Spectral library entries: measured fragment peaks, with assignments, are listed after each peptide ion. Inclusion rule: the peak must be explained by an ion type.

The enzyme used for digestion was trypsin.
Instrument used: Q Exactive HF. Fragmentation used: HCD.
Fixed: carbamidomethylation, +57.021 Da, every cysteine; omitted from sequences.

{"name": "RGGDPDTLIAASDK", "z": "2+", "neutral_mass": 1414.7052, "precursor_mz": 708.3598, "mz": [129.102, 130.086, 147.113, 244.128, 262.140, 331.161, 349.172, 369.150, 386.178, 397.692, 402.199, 406.698, 420.208, 463.241, 491.246, 498.758, 534.278, 598.258, 604.325, 699.350, 699.846, 812.388, 818.463, 897.477, 925.474, 996.510, 1030.541, 1067.547, 1154.581, 1269.605], "height": [111, 66, 175, 13, 156, 24, 237, 40, 999, 48, 26, 56, 148, 124, 232, 70, 14, 99, 56, 100, 130, 182, 69, 61, 156, 125, 478, 145, 64, 146], "ann": ["y1-H2O", "y1-NH3", "y1", "y2-H2O", "y2", "y3-H2O", "y3", "b4-NH3", "b4", "b8-H2O^2", "y4-H2O", "b8^2", "y4", "b9^2", "y5", "b10^2", "b11^2", "b6", "y6", "prec-H2O^2", "prec-NH3^2", "b8", "y8", "a9", "b9", "b10", "y10", "b11", "b12", "b13"]}
Assignment confidence: 99%

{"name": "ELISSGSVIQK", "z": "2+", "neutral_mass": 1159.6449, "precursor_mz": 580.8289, "mz": [129.102, 130.086, 147.112, 215.139, 225.123, 243.134, 257.160, 258.144, 275.171, 338.207, 388.255, 425.240, 487.323, 631.377, 718.410, 805.442, 918.526], "height": [94, 46, 139, 760, 166, 697, 103, 117, 225, 95, 157, 91, 43, 297, 321, 999, 380], "ann": ["y1-H2O", "y1-NH3", "y1", "a2", "b2-H2O", "b2", "y2-H2O", "y2-NH3", "y2", "b3-H2O", "y3", "b4-H2O", "y4", "y6", "y7", "y8", "y9"]}
Assignment confidence: 99%

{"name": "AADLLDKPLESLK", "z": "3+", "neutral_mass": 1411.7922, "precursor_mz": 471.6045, "mz": [115.087, 129.102, 130.087, 143.082, 147.113, 183.113, 187.073, 199.181, 201.124, 227.176, 229.118, 244.129, 258.109, 260.196, 300.155, 340.187, 342.202, 343.198, 343.708, 347.231, 371.192, 407.755, 427.218, 456.261, 457.230, 465.269, 476.269, 521.810, 578.353, 589.353, 627.351, 635.867, 668.396, 671.383, 686.409, 814.511, 929.529, 1042.614], "height": [999, 744, 132, 692, 330, 35, 47, 107, 588, 37, 507, 220, 476, 99, 153, 47, 155, 47, 46, 219, 57, 119, 34, 30, 40, 128, 59, 392, 231, 40, 48, 608, 60, 282, 935, 231, 420, 152], "ann": ["a2", "y1-H2O", "y1-NH3", "b2", "y1", "int. SL-H2O", "int. AD", "int. LL-CO", "int. SL", "int. LL", "int. DL", "int. DK", "b3", "y2", "int. ADL", "int. PLE", "int. DLL", "a4", "y6^2", "y3", "b4", "y7^2", "int. PLES", "y8-H2O^2", "int. DLLD", "y8^2", "y4", "y9^2", "y10^2", "y5", "y11-NH3^2", "y11^2", "y6-H2O", "y12^2", "y6", "y7", "y8", "y9"]}
Assignment confidence: 99%

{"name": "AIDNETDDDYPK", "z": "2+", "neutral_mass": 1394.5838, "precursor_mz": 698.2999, "mz": [102.055, 129.102, 136.076, 147.113, 157.133, 185.129, 244.166, 300.158, 407.229, 522.253, 543.237, 853.357, 1193.446, 1211.457], "height": [67, 367, 80, 149, 999, 144, 268, 76, 90, 81, 78, 464, 75, 521], "ann": ["imm(E)", "y1-H2O", "imm(Y)", "y1", "a2", "b2", "y2", "b3", "y3", "y4", "b5", "y7", "y10-H2O", "y10"]}
Assignment confidence: 99%